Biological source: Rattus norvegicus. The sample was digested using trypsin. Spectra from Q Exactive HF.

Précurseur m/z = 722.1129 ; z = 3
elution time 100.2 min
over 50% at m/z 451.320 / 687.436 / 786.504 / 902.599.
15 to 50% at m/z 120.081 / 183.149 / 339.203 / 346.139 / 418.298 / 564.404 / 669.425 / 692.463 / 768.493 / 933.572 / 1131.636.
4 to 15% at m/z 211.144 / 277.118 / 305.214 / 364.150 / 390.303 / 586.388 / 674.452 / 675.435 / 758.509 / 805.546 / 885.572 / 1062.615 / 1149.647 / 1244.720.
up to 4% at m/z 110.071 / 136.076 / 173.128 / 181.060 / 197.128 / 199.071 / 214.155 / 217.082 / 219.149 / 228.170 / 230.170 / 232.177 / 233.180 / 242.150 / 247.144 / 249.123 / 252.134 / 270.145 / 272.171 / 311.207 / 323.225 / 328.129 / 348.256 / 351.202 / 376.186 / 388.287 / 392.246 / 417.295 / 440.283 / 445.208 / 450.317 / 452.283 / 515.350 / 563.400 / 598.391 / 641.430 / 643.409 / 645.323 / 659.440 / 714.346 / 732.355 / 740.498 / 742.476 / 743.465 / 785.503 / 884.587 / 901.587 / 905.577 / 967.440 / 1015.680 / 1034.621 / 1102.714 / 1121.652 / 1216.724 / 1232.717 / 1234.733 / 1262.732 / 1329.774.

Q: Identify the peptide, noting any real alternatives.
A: (+304.21)-LPATVFESLPLQIK(+304.21)
Conf.: secure

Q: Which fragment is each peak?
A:
  120.081 imm(F)
  183.149 int LP-CO
  199.071 int ES-H2O
  211.144 int LP
  214.155 int LQ-CO
  217.082 int ES
  219.149 int VF-CO
  242.150 int LQ
  247.144 int VF
  249.123 int FE-CO
  252.134 int PAT-H2O
  270.145 int PAT
  277.118 int FE
  305.214 tag ion
  339.203 int PLQ
  346.139 int FES-H2O
  364.150 int FES
  376.186 int VFE
  390.303 a1
  418.298 b1
  451.320 y1
  515.350 b2
  564.404 y2
  586.388 b3
  645.323 int PATVFE
  659.440 a4
  669.425 b4-H2O
  674.452 y3-H2O
  675.435 y3-NH3
  687.436 b4
  692.463 y3
  758.509 a5
  768.493 b5-H2O
  786.504 b5
  805.546 y4
  885.572 y5-NH3
  902.599 y5
  905.577 a6
  933.572 b6
  1015.680 y6
  1034.621 a7
  1062.615 b7
  1102.714 y7
  1121.652 a8
  1131.636 b8-H2O
  1149.647 b8
  1234.733 a9
  1244.720 b9-H2O
  1262.732 b9